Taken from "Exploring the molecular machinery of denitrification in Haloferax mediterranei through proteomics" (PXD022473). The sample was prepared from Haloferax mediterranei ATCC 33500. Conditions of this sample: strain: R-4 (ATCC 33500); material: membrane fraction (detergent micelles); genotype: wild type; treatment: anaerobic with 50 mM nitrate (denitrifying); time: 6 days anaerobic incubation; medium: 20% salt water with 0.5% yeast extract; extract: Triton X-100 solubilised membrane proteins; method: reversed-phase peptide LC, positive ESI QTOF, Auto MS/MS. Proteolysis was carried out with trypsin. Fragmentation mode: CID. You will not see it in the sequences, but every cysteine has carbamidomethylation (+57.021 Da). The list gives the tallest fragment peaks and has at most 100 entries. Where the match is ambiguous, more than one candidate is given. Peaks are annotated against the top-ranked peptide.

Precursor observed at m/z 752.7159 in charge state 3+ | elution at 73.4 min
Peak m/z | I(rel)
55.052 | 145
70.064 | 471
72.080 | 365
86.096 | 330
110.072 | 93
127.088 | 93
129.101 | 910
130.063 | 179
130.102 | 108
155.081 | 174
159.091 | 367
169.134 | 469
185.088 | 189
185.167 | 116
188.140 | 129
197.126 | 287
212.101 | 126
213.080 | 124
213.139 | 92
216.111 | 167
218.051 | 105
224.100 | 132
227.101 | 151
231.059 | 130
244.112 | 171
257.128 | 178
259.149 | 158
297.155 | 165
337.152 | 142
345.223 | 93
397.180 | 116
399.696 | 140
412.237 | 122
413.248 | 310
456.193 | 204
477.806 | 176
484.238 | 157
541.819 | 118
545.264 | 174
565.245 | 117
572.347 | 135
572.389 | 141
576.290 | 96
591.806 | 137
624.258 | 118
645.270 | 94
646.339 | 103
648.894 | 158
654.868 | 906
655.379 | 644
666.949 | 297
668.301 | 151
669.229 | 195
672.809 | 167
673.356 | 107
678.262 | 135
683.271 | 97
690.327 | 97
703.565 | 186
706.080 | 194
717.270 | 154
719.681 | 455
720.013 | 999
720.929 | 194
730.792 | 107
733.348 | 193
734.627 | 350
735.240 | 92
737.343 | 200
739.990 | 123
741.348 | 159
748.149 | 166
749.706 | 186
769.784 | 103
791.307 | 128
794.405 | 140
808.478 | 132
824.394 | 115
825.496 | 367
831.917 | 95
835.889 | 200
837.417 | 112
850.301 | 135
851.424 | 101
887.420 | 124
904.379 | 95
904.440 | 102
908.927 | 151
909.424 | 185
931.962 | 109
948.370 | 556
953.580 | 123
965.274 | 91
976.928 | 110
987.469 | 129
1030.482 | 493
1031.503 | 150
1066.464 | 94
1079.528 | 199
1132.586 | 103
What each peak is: 345.223 y(3) +GLR; 572.347 y(5) +LN; 825.496 y(8) +GPV; 413.248 y(8)(2+); 953.580 y(9) +K; 541.819 y(10)(2+) +E; 654.868 y(12)(2+) +PE; 851.424 y(15)(2+) +DYD; 908.927 y(16)(2+) +D; 1030.482 y(18)(2+) +GW; 719.681 y(19)(3+) +P; 197.126 b(2) +VP; 948.370 b(8); 808.478 y(8)-NH3; 646.339 y(12)-NH3(2+); 169.134 a(2); 484.238 PEEK internal; 70.064 immonium P; 72.080 immonium V; 86.096 immonium L/I; 159.091 immonium W; 720.013 y(19)(3+)+i; 909.424 y(16)(2+)+i
Matches: {"VPGWDDYDPEEKGPVLNGLR": "high"}
Modifications: none
Chemical formula: C101H150N26O33
Calculated monoisotopic mass: 2255.0859 Da
Precursor error: +17.7 ppm
Residues the ladder does not order: G3-W4, D6-D8, P9-E10, G13-V15, L16-N17, G18-R20